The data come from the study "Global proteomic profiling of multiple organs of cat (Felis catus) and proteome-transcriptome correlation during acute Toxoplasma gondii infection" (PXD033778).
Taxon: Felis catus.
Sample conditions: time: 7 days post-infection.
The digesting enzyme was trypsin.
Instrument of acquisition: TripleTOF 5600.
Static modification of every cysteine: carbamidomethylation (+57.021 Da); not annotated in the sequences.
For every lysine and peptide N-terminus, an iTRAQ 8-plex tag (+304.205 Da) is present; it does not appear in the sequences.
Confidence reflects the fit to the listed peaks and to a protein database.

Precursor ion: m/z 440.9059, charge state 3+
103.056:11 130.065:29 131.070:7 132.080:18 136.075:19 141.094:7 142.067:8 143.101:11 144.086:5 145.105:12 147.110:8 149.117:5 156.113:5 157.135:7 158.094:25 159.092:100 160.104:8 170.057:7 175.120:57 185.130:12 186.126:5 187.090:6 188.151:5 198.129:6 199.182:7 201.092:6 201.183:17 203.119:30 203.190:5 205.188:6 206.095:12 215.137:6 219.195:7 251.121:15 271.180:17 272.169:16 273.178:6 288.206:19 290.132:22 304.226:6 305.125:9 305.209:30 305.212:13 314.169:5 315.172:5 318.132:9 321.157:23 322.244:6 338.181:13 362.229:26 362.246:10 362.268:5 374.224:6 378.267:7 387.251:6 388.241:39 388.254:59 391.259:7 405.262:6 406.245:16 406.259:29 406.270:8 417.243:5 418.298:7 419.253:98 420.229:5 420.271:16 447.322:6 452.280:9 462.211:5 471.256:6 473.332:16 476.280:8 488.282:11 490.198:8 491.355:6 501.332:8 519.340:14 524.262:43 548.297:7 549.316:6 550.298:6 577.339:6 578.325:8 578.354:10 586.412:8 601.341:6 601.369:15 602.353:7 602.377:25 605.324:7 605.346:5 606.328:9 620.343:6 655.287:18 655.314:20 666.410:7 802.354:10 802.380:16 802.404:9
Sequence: TIFMWYR
Match confidence: very strong
Mods: only the fixed ones | Error: -3.4 ppm | Matched intensity: 29% | Source protein: 4-aminobutyrate aminotransferase, mitochondrial (ABAT, A0ABI7WPM3) | Residues the ladder does not order: none
Fragment matches: immonium Y 136.08, y1-NH3 158.09, immonium W 159.09, y1 175.12, whole tag 305.21, y2-NH3 321.16, y2 338.18, a1 378.27, b1 406.26, a2 491.36, b2-H2O 501.33, b2 519.34, y3 524.26, y4 655.31, b3 666.41, y5 802.38